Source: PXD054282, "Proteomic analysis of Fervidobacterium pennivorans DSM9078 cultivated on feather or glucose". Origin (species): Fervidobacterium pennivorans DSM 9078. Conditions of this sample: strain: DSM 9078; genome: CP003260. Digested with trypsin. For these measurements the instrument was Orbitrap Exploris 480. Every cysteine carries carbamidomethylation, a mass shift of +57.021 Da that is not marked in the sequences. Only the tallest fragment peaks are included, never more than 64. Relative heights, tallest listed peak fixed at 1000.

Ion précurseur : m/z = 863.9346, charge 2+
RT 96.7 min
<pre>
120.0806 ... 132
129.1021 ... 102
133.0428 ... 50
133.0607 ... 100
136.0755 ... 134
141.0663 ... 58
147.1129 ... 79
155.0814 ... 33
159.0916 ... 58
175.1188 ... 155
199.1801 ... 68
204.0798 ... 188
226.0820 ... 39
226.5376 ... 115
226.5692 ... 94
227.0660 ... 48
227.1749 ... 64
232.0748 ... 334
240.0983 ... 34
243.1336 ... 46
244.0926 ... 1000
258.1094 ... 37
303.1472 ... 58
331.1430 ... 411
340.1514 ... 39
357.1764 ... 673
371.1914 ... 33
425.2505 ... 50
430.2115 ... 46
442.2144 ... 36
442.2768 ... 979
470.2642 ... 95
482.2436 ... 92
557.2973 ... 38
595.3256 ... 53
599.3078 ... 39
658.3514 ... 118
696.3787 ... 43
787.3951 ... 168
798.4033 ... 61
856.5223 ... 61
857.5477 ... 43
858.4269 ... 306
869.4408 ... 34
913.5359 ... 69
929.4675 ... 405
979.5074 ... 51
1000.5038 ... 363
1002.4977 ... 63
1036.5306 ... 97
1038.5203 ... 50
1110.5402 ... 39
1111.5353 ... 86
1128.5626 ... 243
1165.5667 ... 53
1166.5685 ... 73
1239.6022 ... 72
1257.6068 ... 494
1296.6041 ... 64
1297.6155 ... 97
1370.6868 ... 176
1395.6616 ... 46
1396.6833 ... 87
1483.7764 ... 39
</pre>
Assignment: DQLIEQAAAETDPAVR - 0.99
Modifications: none
Molecular formula: C72H119N21O28
Calculated mass: 1725.8533 Da
Precursor mass error: +0.8 ppm
Cleavages seen: 11 of 15
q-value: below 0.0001
Protein match: ABC-type dipeptide transport system, periplasmic component (Ferpe_0761, H9UBI5)
Position in protein: 546-561
Specificity: one end was not made by the enzyme
Order taken from the database: D1-Q2, T11-D12, P13-V15
Explained peaks: b2+ at 244.0926 | y4+ at 442.2768 | b3+ at 357.1764 | y12+ at 1257.6068 | y9+ at 929.4675 | y10+ at 1000.5038 | y8+ at 858.4269 | y11+ at 1128.5626 | y13+ at 1370.6868 | y7+ at 787.3951 | y1+ at 175.1188 | y6+ at 658.3514 | b4+ at 470.2642 | y11-NH3+ at 1111.5353 | y12-H2O+ at 1239.6022 | internal-LI-CO at 199.1801 | internal-LI at 227.1749 | b7+ at 798.4033 | y4-NH3+ at 425.2505 | b2-NH3+ at 227.0660 | internal-IE at 243.1336 | b5+ at 599.3078 | y14+ at 1483.7764 | b2-H2O+ at 226.0820 | b3-NH3+ at 340.1514 | internal-EQ at 258.1094 | b8+ at 869.4408 | internal-EQ-H2O at 240.0983 | internal-IEQ at 371.1914